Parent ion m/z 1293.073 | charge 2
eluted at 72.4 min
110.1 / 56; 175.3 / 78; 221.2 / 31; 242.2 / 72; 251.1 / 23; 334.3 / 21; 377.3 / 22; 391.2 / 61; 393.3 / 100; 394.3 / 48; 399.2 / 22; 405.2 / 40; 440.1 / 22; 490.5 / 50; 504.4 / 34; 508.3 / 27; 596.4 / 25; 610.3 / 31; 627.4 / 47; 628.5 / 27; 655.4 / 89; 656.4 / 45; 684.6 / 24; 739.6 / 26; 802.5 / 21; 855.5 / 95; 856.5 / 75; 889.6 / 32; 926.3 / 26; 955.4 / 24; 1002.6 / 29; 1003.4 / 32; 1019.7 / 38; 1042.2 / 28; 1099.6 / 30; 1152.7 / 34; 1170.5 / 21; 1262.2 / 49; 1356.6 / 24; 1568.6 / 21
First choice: GIAYLHM(+15.99)SEPDWAGGEPYSDAFR
How sure: 0.90
Modifications: oxidation on M7 | Explained intensity: 42% | Bonds covered: 9 of 22 | Stretches of unproven order: G1-A3, L5-H6, E9-E16, P17-S19, A21-F22
Peak assignments: 393.3 = y3, 855.5 = y7, 655.4 = b6, 175.3 = y1, 242.2 = b3, 110.1 = imm(H), 656.4 = b6 13C, 405.2 = b4, 889.6 = b8, 508.3 = y4, 377.3 = a4, 802.5 = b7

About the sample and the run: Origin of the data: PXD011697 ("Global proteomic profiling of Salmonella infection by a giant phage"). Sample conditions: organism: Salmonella enterica serovar Typhimurium; material: cells; medium: M9CA medium with glucose. Digestion: trypsin. The instrument in this experiment was Orbitrap Fusion Lumos. Fragment m/z values are accurate only to about 0.5.